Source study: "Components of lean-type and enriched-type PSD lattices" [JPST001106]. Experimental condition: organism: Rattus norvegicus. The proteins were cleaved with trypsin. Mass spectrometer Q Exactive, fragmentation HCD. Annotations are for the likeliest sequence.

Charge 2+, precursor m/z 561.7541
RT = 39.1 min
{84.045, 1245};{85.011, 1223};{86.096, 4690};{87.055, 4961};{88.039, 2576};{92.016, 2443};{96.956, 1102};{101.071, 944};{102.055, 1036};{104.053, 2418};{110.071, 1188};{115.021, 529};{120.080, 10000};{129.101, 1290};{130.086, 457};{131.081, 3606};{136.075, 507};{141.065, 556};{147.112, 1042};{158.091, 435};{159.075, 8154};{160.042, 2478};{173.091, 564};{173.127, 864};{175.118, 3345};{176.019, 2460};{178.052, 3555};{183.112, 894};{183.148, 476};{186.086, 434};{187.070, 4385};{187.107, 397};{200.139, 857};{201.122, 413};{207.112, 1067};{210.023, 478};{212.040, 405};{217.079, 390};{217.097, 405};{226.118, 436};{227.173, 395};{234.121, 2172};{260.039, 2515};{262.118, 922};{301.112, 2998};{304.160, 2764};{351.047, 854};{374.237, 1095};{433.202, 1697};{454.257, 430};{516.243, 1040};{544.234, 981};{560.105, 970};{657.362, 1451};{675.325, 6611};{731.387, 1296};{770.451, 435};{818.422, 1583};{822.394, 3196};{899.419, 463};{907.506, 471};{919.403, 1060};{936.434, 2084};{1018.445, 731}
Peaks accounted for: y1 at 175.118 | y2 at 304.160 | y3 at 433.202 | y5 at 675.325 | y6 at 822.394 | y7 at 936.434 | b2 at 187.070 | b3 at 301.112 | y1-NH3 at 158.091 | y7-NH3 at 919.403 | b5-NH3 at 544.234 | a1 at 88.039 | a2 at 159.075 | int. AN at 186.086 | int. NF-CO at 234.121 | int. NF at 262.118 | imm. E-H2O at 84.045 | imm. L/I at 86.096 | imm. N at 87.055 | imm. E at 102.055 | imm. F at 120.080
Candidate: DANFLEEER
Posterior probability: 99%
Calculated monoisotopic mass: 1121.4989 Da; Matched intensity: 58%; Bonds covered: 6 of 8; Observed mass: 1121.494 Da; Residues the ladder does not order: D1-A2, L5-E6